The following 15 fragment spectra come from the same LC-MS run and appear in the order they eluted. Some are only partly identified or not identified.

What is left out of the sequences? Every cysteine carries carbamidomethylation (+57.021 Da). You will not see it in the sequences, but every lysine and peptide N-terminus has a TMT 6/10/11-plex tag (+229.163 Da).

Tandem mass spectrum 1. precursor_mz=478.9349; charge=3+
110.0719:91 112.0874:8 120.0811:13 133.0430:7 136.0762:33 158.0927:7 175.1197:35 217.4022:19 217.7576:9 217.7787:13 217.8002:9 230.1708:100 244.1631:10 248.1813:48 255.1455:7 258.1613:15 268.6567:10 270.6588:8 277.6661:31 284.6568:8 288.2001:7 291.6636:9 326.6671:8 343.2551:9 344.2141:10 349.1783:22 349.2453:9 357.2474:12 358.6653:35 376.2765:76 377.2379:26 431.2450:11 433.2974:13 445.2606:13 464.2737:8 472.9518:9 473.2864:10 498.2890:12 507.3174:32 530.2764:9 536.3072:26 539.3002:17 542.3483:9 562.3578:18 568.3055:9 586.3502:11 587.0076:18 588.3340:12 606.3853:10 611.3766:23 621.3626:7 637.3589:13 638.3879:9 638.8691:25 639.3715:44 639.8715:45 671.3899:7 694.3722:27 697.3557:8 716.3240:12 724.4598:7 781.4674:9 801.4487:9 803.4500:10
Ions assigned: 110.0719: imm H, 230.1708: tag ion, 358.6653: b4++, 376.2765: y1, 507.3174: y2, 606.3853: y3, 716.3240: b4
Candidate: HM[Oxidation]SDLVMK
Match confidence: 0.95
Cleavages seen: 4 of 7; Neutral mass: 1433.783 Da

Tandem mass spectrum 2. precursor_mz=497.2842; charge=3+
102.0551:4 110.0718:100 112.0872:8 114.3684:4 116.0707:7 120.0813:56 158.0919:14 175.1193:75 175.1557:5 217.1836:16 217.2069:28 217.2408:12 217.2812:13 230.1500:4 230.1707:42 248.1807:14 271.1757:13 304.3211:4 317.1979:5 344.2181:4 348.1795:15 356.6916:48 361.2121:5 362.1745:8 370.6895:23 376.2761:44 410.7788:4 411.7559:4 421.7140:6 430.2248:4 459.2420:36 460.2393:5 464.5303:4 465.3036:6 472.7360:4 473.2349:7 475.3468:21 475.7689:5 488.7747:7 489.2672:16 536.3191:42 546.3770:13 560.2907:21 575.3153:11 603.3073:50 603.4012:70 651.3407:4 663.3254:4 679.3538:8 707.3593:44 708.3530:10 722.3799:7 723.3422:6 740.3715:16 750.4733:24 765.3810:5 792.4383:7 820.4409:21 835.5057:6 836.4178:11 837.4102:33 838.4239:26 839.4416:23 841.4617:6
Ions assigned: 110.0718: imm H, 120.0813: imm F, 230.1707: tag ion, 361.2121: b1, 362.1745: b4-NH3++, 370.6895: b4++, 376.2761: y1, 472.7360: b6++, 475.3468: y2, 489.2672: b2, 546.3770: y3, 575.3153: a3, 603.3073: b3, 603.4012: y4, 723.3422: b4-NH3, 740.3715: b4, 750.4733: y5
Candidate: MQNHFGAVK
Match confidence: 0.99
Cleavages seen: 8 of 8; Protein match: Nuclear pore complex protein Nup54 (Nup54, P70582); Organism: Rattus norvegicus; Neutral mass: 1488.831 Da

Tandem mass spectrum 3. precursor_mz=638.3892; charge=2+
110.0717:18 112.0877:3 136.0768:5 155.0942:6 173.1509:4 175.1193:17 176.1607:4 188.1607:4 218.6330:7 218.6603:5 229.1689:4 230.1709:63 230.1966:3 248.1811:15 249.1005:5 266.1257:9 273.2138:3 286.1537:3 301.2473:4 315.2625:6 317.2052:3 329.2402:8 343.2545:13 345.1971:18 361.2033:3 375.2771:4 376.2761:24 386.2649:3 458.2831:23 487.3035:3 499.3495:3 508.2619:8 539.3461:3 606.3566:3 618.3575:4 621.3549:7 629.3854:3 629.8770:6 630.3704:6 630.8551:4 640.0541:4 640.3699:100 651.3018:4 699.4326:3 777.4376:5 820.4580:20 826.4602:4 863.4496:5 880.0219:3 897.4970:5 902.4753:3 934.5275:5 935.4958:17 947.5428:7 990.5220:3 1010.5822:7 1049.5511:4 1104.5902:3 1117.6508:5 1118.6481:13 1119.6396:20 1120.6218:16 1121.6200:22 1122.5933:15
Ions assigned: 230.1709: tag ion, 301.2473: a1, 329.2402: b1, 376.2761: y1, 386.2649: b2, 499.3495: b3, 629.3854: parent-H2O++, 629.8770: parent-NH3++, 777.4376: y5, 947.5428: y7
Candidate: VGISAENK
Match confidence: 0.90
Cleavages seen: 4 of 7; Protein match: NEFA-interacting nuclear protein NIP30 (Psme3ip1, Q6AY90); Organism: Rattus norvegicus; Neutral mass: 1274.764 Da

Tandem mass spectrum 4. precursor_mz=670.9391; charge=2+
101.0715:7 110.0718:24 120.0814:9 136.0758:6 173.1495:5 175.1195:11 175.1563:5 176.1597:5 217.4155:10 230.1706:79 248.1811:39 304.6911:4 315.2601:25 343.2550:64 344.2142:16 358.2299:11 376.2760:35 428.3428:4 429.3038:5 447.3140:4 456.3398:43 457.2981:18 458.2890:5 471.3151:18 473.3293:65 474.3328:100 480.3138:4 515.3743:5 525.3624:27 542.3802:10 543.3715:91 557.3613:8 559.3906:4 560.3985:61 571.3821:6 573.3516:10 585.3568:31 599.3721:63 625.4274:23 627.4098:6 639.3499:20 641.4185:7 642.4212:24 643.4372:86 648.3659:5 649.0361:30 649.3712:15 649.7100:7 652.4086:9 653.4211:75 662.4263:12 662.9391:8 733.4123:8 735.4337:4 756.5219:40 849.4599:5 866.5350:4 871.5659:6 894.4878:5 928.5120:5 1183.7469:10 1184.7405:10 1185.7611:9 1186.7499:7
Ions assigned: 101.0715: imm Q, 230.1706: tag ion, 344.2142: b1, 376.2760: y1, 429.3038: a2, 457.2981: b2, 557.3613: a3, 585.3568: b3, 662.4263: parent-NH3++, 735.4337: b5-H2O, 756.5219: y5, 866.5350: b6
Candidate: NLQPAIVK
Match confidence: 0.80
Could also be: NQLLPAVK (confidence 0.10)
The evidence is split between these peptides.
Neutral mass: 1339.864 Da

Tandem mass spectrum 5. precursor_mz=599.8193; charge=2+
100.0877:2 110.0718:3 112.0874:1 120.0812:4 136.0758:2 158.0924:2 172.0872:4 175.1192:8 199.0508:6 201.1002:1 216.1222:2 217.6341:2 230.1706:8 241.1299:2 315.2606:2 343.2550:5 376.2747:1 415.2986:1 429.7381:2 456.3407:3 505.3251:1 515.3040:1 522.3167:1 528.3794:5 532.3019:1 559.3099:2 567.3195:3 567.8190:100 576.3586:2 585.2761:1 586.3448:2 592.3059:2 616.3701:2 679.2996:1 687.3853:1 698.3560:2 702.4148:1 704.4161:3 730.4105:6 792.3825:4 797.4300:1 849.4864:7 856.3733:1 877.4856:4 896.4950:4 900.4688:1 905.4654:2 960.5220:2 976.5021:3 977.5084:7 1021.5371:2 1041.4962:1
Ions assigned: 112.0874: imm R-NH3, 120.0812: imm F, 158.0924: y1-NH3, 175.1192: y1, 230.1706: tag ion, 315.2606: a1, 343.2550: b1, 456.3407: b2, 567.8190: parent-CH4SO++, 616.3701: b3, 679.2996: y5-CH4SO, 702.4148: a4, 730.4105: b4, 792.3825: y6-CH4SO, 849.4864: a5, 856.3733: y6, 877.4856: b5, 960.5220: b6-CH4SO
Candidate: LLCNFM[Oxidation]R
Match confidence: 0.99
Cleavages seen: 6 of 6; Protein match: Proteasome subunit alpha type-1 (Psma1, P18420); Organism: Rattus norvegicus; Neutral mass: 1197.624 Da

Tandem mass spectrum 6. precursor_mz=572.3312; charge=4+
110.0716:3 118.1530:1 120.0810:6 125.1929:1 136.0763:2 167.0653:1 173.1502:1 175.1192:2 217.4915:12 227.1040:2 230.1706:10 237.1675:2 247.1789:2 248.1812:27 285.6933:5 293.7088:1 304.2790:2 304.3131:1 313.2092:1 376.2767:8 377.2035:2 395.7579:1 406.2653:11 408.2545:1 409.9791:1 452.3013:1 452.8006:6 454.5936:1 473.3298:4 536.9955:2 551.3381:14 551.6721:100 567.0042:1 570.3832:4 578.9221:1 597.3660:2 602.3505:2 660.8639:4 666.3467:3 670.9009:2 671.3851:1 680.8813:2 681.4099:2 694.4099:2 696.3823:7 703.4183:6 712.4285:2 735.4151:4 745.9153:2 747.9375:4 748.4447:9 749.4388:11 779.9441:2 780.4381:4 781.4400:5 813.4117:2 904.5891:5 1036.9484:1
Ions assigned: 120.0810: imm F, 230.1706: tag ion, 237.1675: y2++, 285.6933: y3++, 376.2767: y1, 473.3298: y2, 570.3832: y3, 660.8639: b8++, 681.4099: y4-H2O, 696.3823: b9++, 745.9153: b10++
Candidate: TDKTPDGFAVPEPPK
Match confidence: 0.90
Cleavages seen: 6 of 14; Protein match: ATP-dependent RNA helicase DDX42 (Ddx42, A0A8I5ZLP6); Organism: Rattus norvegicus; Neutral mass: 2285.296 Da

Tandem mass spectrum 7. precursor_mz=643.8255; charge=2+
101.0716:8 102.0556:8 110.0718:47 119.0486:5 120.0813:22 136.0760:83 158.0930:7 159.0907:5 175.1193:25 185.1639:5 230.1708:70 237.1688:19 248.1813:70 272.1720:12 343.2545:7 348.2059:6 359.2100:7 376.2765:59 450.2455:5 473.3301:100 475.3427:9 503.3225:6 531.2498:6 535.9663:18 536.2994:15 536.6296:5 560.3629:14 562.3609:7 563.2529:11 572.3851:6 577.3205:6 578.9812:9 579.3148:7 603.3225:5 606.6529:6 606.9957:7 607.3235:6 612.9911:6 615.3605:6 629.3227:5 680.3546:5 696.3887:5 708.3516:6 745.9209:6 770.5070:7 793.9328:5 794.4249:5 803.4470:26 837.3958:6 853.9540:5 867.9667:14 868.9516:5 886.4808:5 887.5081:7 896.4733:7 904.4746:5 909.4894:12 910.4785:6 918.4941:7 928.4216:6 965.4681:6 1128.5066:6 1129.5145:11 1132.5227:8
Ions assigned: 101.0716: imm Q, 102.0556: imm E, 120.0813: imm F, 158.0930: y1-NH3, 175.1193: y1, 230.1708: tag ion, 359.2100: b1, 450.2455: y3, 577.3205: b3, 708.3516: b4, 837.3958: b5, 928.4216: y7, 965.4681: b6
Candidate: EAFMEQFR
Match confidence: 0.90
Cleavages seen: 6 of 7; Protein match: Tubulin gamma-1 chain (Tubg1, P83888); Organism: Rattus norvegicus; Neutral mass: 1285.636 Da

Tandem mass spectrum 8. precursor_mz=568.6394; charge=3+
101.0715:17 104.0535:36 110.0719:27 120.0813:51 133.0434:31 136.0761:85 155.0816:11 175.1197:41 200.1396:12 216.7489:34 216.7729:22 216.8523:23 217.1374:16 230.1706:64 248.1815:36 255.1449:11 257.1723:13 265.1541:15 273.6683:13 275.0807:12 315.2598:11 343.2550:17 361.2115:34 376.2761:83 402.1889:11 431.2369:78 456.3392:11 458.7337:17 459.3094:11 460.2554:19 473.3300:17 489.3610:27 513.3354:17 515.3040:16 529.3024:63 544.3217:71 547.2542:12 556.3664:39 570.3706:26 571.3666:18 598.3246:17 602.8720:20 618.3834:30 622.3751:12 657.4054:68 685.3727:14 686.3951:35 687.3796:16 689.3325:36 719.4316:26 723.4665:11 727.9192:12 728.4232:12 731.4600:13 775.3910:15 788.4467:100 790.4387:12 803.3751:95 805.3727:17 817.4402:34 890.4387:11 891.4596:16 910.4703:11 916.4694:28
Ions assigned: 101.0715: imm Q, 104.0535: imm M, 133.0434: imm C(cam), 175.1197: y1, 230.1706: tag ion, 361.2115: b1, 431.2369: y4, 529.3024: b3, 544.3217: y5, 657.4054: y6, 689.3325: b4, 788.4467: y7, 803.3751: b5
Candidate: MPACNIMLLGAQR
Match confidence: 0.99
Cleavages seen: 9 of 12; Protein match: U4/U6 small nuclear ribonucleoprotein Prp31 (Prpf31, A6KS26); Organism: Rattus norvegicus; Neutral mass: 1702.896 Da

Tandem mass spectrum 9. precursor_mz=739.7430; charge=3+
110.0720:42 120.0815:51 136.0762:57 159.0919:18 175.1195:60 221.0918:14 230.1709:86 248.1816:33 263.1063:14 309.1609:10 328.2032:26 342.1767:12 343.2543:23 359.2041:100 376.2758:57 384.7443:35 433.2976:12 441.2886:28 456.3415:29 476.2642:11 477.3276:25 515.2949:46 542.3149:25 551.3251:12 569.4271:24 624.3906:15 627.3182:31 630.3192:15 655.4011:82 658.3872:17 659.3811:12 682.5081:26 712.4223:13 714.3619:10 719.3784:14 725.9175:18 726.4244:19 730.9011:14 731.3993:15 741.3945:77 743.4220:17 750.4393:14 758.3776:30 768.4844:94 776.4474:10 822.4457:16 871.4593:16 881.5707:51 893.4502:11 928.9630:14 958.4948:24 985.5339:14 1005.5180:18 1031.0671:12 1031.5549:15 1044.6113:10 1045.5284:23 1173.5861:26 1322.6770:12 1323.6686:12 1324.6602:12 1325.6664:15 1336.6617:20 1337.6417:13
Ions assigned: 136.0762: imm Y, 175.1195: y1, 221.0918: int(YG), 230.1709: tag ion, 342.1767: y3-NH3, 359.2041: y3, 515.2949: y5, 542.3149: b3, 630.3192: y6, 655.4011: b4, 758.3776: y7, 768.4844: b5, 871.4593: y8, 881.5707: b6, 958.4948: y9, 1045.5284: y10, 1173.5861: y12, 1336.6617: y13
Candidate: SPQLLIYGASSLQDGVPSR
Match confidence: 0.99
Cleavages seen: 13 of 18; Neutral mass: 2216.207 Da

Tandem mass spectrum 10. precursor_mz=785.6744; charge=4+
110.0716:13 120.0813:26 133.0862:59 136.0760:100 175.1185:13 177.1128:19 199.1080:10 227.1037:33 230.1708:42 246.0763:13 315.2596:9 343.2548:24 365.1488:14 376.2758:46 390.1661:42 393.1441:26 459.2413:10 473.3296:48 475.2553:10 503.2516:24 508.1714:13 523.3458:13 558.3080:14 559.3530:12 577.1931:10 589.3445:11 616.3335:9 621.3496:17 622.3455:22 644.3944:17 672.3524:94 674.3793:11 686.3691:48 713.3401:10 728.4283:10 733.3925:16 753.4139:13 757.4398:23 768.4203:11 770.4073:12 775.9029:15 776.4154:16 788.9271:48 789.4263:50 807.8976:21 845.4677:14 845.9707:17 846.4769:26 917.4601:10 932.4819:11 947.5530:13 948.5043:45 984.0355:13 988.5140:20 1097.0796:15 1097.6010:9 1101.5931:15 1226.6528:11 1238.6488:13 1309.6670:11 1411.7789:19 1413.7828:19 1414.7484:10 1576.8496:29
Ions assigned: 110.0716: imm H, 136.0760: imm Y, 175.1185: y1, 230.1708: tag ion, 390.1661: int(YPE), 459.2413: b2, 503.2516: int(IYPE), 558.3080: b3, 559.3530: y5, 589.3445: int(PGIAHL), 616.3335: int(PEYIL), 672.3524: b4, 674.3793: y6, 768.4203: b5-NH3, 788.9271: y15++, 789.4263: y15++ isotope, 845.4677: y16++, 845.9707: y16++ isotope, 846.4769: y16++ 2nd isotope, 917.4601: y8, 948.5043: b6, 988.5140: y9, 1101.5931: y10, 1238.6488: y11, 1309.6670: y12, 1576.8496: y15
Candidate: NDVNIYPEYILPGIAHLAQDDATIVR
Match confidence: 0.99
Cleavages seen: 14 of 25; Protein match: Phosphoinositide 3-kinase regulatory subunit 4 (Pik3r4, P0C0R5); Organism: Rattus norvegicus; Neutral mass: 3138.668 Da

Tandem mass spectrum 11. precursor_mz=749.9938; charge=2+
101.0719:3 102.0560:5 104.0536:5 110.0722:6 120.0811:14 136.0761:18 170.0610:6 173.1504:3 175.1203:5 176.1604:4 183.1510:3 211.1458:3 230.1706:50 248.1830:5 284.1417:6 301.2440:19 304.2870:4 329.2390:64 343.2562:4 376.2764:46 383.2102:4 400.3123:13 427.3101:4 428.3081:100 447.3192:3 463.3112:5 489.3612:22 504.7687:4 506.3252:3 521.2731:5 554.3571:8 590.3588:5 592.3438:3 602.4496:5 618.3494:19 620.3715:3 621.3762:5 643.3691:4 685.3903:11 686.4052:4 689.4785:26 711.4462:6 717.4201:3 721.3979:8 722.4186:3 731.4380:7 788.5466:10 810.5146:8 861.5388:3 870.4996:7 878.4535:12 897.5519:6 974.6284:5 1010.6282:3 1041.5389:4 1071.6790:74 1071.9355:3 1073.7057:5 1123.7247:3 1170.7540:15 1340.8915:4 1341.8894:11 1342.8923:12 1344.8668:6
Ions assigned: 230.1706: tag ion, 284.1417: int(PW), 301.2440: a1, 329.2390: b1, 376.2764: y1, 383.2102: int(VPW), 400.3123: a2, 428.3081: b2, 489.3612: y2, 602.4496: y3, 689.4785: y4, 711.4462: b4, 788.5466: y5, 810.5146: b5, 897.5519: b6, 974.6284: y6, 1010.6282: b7, 1071.6790: y7, 1123.7247: b8, 1170.7540: y8
Candidate: VVPWVSILK
Match confidence: 0.99
Cleavages seen: 8 of 8; Protein match: Sialin (Slc17a5, Q5Q0U0); Organism: Rattus norvegicus; Neutral mass: 1497.973 Da

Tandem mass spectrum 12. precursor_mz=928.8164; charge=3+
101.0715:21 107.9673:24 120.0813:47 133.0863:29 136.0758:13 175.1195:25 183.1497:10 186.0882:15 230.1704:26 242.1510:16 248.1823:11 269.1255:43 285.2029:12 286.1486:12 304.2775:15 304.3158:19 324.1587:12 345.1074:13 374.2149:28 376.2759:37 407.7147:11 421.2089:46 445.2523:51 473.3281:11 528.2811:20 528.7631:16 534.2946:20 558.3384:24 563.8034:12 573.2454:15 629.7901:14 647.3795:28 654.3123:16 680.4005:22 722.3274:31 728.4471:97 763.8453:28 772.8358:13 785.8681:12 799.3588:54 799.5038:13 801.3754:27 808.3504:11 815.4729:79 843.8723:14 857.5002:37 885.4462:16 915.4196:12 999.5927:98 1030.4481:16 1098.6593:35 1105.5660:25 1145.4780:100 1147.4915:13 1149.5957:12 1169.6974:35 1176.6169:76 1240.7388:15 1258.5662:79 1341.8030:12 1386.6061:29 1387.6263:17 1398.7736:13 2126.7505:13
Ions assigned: 101.0715: imm Q, 120.0813: imm F, 136.0758: imm Y, 175.1195: y1, 186.0882: int(QG), 230.1704: tag ion, 242.1510: int(IQ), 286.1486: y2-NH3, 345.1074: int(NDD), 374.2149: y3, 445.2523: y4, 558.3384: y5, 654.3123: b3, 728.4471: y7, 801.3754: b4, 815.4729: y8, 915.4196: b5, 999.5927: y10, 1030.4481: b6, 1098.6593: y11, 1145.4780: b7, 1169.6974: y12, 1240.7388: y13, 1258.5662: b8, 1341.8030: y14, 1386.6061: b9
Candidate: YCTFNDDIQGTAAVALSGLLAAQR
Match confidence: 0.99
Cleavages seen: 18 of 23; Protein match: Malic enzyme (Me2, A0A0G2K502); Organism: Rattus norvegicus; Neutral mass: 2783.427 Da

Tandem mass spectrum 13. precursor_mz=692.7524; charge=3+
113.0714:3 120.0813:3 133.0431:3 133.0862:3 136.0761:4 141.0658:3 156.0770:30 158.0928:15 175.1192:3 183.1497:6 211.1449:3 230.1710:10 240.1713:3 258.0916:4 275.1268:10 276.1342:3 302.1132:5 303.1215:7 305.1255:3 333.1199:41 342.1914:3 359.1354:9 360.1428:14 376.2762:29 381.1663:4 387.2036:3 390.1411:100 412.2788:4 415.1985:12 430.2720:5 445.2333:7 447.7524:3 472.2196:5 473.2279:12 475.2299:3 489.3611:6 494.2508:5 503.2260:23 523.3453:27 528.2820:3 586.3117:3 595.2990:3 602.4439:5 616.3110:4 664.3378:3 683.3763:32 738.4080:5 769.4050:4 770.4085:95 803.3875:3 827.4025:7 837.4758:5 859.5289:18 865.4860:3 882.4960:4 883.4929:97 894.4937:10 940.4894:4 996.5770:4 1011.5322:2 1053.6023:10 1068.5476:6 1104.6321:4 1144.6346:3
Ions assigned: 120.0813: imm F, 133.0431: imm C(cam), 136.0761: imm Y, 230.1710: tag ion, 376.2762: y1, 430.2720: y5++, 489.3611: y2, 602.4439: y3, 738.4080: b4, 837.4758: b5, 859.5289: y5, 894.4937: b6, 1104.6321: b8
Candidate: FTPYVGPIIPCILK
Match confidence: 0.90
Cleavages seen: 8 of 13; Neutral mass: 2075.235 Da

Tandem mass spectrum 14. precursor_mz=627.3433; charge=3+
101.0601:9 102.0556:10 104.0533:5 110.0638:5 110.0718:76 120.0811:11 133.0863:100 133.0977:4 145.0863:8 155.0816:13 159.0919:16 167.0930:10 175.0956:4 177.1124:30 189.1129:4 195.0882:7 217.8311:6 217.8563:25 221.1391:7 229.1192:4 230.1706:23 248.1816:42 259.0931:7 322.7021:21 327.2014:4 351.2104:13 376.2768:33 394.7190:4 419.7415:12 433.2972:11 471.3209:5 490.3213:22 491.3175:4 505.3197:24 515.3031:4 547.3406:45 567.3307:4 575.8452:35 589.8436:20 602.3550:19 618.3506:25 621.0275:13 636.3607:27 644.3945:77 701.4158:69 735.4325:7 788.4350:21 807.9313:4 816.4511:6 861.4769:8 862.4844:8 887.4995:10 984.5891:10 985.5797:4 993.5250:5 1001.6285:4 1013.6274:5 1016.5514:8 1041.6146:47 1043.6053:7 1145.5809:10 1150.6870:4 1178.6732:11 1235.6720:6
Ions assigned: 102.0556: imm E, 104.0533: imm M, 159.0919: imm W, 230.1706: tag ion, 376.2768: y1, 471.3209: b2, 505.3197: y2, 602.3550: b3, 618.3506: y3-H2O, 636.3607: y3, 735.4325: y4, 788.4350: b4, 887.4995: b5, 993.5250: y6, 1016.5514: b6, 1145.5809: b7
Candidate: LQMWVEEVMEK
Match confidence: 0.99
Cleavages seen: 9 of 10; Protein match: Pcyox1l protein (Pcyox1l, B5DEI0); Organism: Rattus norvegicus; Neutral mass: 1879.008 Da

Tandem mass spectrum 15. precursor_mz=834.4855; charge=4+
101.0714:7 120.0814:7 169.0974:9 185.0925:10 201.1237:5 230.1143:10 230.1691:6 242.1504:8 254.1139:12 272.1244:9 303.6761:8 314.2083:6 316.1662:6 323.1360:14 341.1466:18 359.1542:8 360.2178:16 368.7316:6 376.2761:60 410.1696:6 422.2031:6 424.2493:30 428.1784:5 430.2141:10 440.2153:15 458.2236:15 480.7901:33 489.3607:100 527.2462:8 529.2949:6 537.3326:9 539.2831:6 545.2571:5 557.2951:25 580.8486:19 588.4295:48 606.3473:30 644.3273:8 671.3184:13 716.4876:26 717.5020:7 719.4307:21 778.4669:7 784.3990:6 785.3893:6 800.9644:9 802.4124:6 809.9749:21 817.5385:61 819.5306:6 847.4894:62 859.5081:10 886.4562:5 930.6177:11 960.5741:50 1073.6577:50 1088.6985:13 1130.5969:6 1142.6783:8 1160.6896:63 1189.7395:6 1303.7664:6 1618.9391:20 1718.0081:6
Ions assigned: 101.0714: imm Q, 120.0814: imm F, 169.0974: int(PA), 185.0925: int(SP), 201.1237: int(LS), 230.1143: int(TQ), 230.1691: tag ion, 242.1504: int(QL), 254.1139: int(SPS-H2O), 272.1244: int(SPS), 314.2083: int(LLS), 316.1662: int(PAF), 359.1542: int(SPSS), 376.2761: y1, 458.2236: int(PSSSV), 489.3607: y2, 557.2951: int(PSSSVV), 588.4295: y3, 606.3473: b3, 716.4876: y4, 719.4307: b4, 800.9644: y13-H2O++, 809.9749: y13++, 817.5385: y5, 847.4894: b5, 859.5081: y14++, 930.6177: y6, 960.5741: b6, 1073.6577: b7, 1088.6985: y8, 1142.6783: b8-H2O, 1160.6896: b8, 1189.7395: y9, 1618.9391: y13, 1718.0081: y14
Candidate: TFQLQLLSPSSSVVPAFNTGTITQVIK
Match confidence: 0.99
Cleavages seen: 16 of 26; Protein match: AP-1 complex subunit gamma (Ap1g1, A0A8I5Y697); Organism: Rattus norvegicus; Neutral mass: 3333.913 Da

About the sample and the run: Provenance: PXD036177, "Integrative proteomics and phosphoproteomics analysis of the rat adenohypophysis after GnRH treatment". Sampled organism(s): Rattus norvegicus. Recorded for this sample: material: adenohypophysis; multiplexed conditions: negative control and GnRH (gonadorelin) treated. Digestion of the proteins employed trypsin. The mass spectrometer used was Q Exactive HF, with HCD as the fragmentation method.